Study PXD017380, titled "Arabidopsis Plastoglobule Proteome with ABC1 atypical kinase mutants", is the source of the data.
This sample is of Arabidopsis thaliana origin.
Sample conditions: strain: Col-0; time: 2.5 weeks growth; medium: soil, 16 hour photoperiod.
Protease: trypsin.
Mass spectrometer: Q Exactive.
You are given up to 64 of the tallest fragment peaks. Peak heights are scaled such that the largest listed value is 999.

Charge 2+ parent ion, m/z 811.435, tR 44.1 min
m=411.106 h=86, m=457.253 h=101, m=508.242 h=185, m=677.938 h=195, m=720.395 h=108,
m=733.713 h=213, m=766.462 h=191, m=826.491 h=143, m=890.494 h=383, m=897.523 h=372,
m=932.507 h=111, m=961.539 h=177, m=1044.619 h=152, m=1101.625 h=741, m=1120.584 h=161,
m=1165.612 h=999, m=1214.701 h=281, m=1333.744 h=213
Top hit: SAGQLGFAGILVWM(+15.99)R
Confidence: good, 90%
Formula: C74H116N20O19S
Calculated mass: 1620.8446 Da
Cleavages seen: 5 of 14
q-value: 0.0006
Precursor neutral mass: 1620.855 Da
Order taken from the database: S1-L5, G6-F7, G9-I10, L11-V12, W13-R15
Peak identities:
| m/z | ion |
|---|---|
| 457.253 | b5 |
| 508.242 | y3 |
| 720.395 | y5 |
| 890.494 | y7 |
| 961.539 | y8 |
| 1101.625 | y10-CH4SO |
| 1165.612 | y10 |